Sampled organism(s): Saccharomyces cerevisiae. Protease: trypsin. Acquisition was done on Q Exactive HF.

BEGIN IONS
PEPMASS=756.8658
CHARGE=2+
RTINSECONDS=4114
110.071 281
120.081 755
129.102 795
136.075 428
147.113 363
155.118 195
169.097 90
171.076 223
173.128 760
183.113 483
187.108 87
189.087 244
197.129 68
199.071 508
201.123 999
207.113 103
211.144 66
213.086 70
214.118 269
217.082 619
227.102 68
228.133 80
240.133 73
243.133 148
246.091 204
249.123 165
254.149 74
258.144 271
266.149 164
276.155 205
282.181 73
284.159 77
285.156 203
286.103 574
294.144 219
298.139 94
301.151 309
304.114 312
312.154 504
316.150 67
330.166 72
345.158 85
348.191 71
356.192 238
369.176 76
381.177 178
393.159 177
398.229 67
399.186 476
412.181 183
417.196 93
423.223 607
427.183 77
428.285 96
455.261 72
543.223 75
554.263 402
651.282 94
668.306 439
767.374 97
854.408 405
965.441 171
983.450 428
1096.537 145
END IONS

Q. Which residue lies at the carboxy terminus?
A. K = lysine.

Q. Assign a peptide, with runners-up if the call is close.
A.
1. LSESIESVNMFEK | 99%

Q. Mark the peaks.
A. [(120.08, "immonium F"), (129.10, "y_1-H2O"), (147.11, "y_1"), (169.10, "int(SV-H2O)"), (173.13, "a_2"), (183.11, "b_2-H2O"), (187.11, "int(SV)"), (189.09, "int(SE-CO)"), (199.07, "int(SE-H2O)"), (201.12, "b_2"), (214.12, "int(VN)"), (217.08, "int(SE)"), (243.13, "int(IE)"), (246.09, "int(NM)"), (258.14, "y_2-H2O"), (276.16, "y_2"), (286.10, "int(SES-H2O)"), (298.14, "int(ESV-H2O)"), (301.15, "int(SVN)"), (304.11, "int(SES)"), (312.15, "b_3-H2O"), (316.15, "int(ESV)"), (330.17, "b_3"), (345.16, "int(VNM)"), (393.16, "int(NMF)"), (399.19, "b_4-H2O"), (417.20, "b_4"), (423.22, "y_3"), (554.26, "y_4"), (651.28, "y_5-NH3"), (668.31, "y_5"), (767.37, "y_6"), (854.41, "y_7"), (965.44, "y_8-H2O"), (983.45, "y_8"), (1096.54, "y_9")]

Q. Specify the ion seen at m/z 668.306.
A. What appears at m/z 668.306 is y_5, namely the last 5 residues (NMFEK), charge 1+.